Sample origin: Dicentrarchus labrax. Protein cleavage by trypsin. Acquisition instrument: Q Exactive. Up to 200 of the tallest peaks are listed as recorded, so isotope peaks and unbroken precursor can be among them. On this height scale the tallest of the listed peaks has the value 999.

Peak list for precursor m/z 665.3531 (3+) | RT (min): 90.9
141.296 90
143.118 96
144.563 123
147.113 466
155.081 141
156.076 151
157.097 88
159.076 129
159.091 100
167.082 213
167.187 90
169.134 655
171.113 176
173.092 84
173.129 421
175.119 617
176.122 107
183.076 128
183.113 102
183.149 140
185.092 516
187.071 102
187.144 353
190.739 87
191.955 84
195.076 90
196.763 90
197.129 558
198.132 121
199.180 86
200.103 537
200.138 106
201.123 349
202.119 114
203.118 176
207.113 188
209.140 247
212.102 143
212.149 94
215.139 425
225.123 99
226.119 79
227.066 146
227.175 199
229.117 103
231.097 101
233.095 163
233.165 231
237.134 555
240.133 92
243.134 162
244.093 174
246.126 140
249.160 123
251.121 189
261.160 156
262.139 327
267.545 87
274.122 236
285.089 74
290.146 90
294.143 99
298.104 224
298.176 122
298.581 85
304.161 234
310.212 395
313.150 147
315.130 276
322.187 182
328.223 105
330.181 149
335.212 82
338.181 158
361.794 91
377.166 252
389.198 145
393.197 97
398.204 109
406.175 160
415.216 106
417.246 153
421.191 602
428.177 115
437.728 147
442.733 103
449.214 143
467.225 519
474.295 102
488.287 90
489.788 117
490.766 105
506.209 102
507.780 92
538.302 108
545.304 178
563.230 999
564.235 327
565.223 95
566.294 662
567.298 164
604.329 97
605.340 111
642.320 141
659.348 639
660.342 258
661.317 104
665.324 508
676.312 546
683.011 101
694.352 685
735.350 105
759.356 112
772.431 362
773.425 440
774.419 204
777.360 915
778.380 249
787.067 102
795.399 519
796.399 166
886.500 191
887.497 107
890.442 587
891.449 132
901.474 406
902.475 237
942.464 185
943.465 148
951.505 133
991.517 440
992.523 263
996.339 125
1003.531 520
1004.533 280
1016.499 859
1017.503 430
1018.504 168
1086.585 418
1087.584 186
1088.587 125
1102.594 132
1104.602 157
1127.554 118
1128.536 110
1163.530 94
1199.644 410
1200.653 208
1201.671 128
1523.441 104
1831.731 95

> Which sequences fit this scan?
HVTEVQTPVLLTLGEDDK (firm, 99%)

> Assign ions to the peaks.
143.118,int. LG-CO
147.113,y1
159.076,int. GE-CO
169.134,int. PV-CO
171.113,int. LG
173.129,int. VT-CO
183.113,int. VT-H2O
187.071,int. GE
187.144,int. LT-CO
197.129,int. PV
198.132,int. PV iso1
199.180,int. LL-CO
201.123,int. VT
209.140,a2
215.139,int. LT
227.175,int. LL
229.117,int. EV
231.097,int. TE
237.134,b2
262.139,y2
298.176,int. TPV
310.212,int. PVL
328.223,int. LLT
338.181,b3
377.166,y3
389.198,b7-H2O(2+)
398.204,b7(2+)
437.728,b8-H2O(2+)
449.214,b4-H2O
467.225,b4
506.209,y4
563.230,y5
564.235,y5 iso1
566.294,b5
567.298,b5 iso1
659.348,precursor-H2O(3+)
676.312,y6
694.352,b6
759.356,y7-H2O
777.360,y7
795.399,b7
796.399,b7 iso1
890.442,y8
891.449,y8 iso1
991.517,b9
992.523,b9 iso1
1003.531,y9
1004.533,y9 iso1
1086.585,b10-H2O
1087.584,b10-H2O iso1
1088.587,b10-H2O iso2
1102.594,y10
1104.602,b10
1199.644,y11
1200.653,y11 iso1

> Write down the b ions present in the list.
b2, b3, b4, b5, b6, b7, b9 and b10.

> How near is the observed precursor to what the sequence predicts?
With a calculated m/z of 665.3529, the error comes to +0.3 ppm.

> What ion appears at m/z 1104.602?
Peak at m/z 1104.602, assigned b10: the first 10 residues (HVTEVQTPVL), charge 1+.

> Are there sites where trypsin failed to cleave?
Zero.